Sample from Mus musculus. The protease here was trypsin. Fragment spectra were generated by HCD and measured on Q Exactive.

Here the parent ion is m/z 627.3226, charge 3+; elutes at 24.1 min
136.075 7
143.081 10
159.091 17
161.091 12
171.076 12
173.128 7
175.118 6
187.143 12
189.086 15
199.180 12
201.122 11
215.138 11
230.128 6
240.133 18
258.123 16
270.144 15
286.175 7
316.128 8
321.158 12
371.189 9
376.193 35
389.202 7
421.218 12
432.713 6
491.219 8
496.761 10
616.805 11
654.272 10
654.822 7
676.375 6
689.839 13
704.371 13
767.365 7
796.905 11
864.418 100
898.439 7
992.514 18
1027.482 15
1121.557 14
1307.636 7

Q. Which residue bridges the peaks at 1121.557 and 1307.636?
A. The difference is 186.079, which corresponds to tryptophan (W), residue mass 186.079.

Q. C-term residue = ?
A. Arginine [R].

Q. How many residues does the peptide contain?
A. 17 amino acid residues.

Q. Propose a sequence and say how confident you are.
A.
1) STVTLAWEKPLYDGGSR (99%)

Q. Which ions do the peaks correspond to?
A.
- imm Y, 136.08
- imm W, 159.09
- a2, 161.09
- b2-H2O, 171.08
- int TV-CO, 173.13
- y1, 175.12
- int TL-CO, 187.14
- b2, 189.09
- int TV, 201.12
- int TL, 215.14
- int AW-CO, 230.13
- int AW, 258.12
- b3-H2O, 270.14
- int TLA, 286.18
- int WE, 316.13
- b4-H2O, 371.19
- y4, 376.19
- b4, 389.20
- y8++, 432.71
- y5, 491.22
- y9++, 496.76
- y12++, 689.84
- y7, 767.37
- y14++, 796.91
- y8, 864.42
- y9, 992.51
- y10, 1121.56
- y11, 1307.64

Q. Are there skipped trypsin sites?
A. None were missed.

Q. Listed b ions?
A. b2 and b4.

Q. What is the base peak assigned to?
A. m/z 864.418 is y8: the last 8 residues (PLYDGGSR), charge 1+.